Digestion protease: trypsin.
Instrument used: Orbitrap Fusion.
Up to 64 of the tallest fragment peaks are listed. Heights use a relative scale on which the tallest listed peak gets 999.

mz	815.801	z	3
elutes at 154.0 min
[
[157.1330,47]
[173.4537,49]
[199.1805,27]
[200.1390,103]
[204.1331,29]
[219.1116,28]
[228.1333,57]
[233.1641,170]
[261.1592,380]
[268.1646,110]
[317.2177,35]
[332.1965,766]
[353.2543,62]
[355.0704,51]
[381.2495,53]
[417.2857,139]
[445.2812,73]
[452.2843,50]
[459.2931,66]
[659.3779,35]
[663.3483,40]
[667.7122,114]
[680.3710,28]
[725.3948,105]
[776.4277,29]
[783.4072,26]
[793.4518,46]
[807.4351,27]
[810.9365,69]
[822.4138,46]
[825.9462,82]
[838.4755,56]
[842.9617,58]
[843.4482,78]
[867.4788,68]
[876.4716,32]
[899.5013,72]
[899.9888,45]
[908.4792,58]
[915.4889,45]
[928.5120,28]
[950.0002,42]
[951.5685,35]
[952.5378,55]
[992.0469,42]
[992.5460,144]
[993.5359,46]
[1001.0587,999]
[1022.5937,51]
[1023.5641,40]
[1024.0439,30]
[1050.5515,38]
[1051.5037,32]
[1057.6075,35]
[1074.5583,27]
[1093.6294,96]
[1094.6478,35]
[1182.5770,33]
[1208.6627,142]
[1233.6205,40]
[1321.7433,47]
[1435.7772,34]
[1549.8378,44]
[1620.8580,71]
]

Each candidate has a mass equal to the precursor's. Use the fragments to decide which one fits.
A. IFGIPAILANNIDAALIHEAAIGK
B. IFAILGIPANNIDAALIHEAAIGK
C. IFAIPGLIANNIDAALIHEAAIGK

C, sequence IFAIPGLIANNIDAALIHEAAIGK. A count of matched b and y ions gives 16 for A, 19 for B and 21 for C.

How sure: 0.99
What each peak is: 204.1331 is y2, 317.2177 is y3, 459.2931 is y5, 725.3948 is y7, 838.4755 is y8, 951.5685 is y9, 1022.5937 is y10, 1093.6294 is y11, 1208.6627 is y12, 1321.7433 is y13, 1435.7772 is y14, 1549.8378 is y15, 1620.8580 is y16, 810.9365 is y16++, 867.4788 is y17++, 952.5378 is y19++, 1001.0587 is y20++, 1057.6075 is y21++, 261.1592 is b2, 332.1965 is b3, 445.2812 is b4, 992.0469 is y20-H2O++, 992.5460 is y20-NH3++, 233.1641 is a2, 417.2857 is a4, 200.1390 is internal-NI-CO, 219.1116 is internal-FA, 228.1333 is internal-NI, 268.1646 is internal-IPG, 381.2495 is internal-IPGL, 452.2843 is internal-PGLIA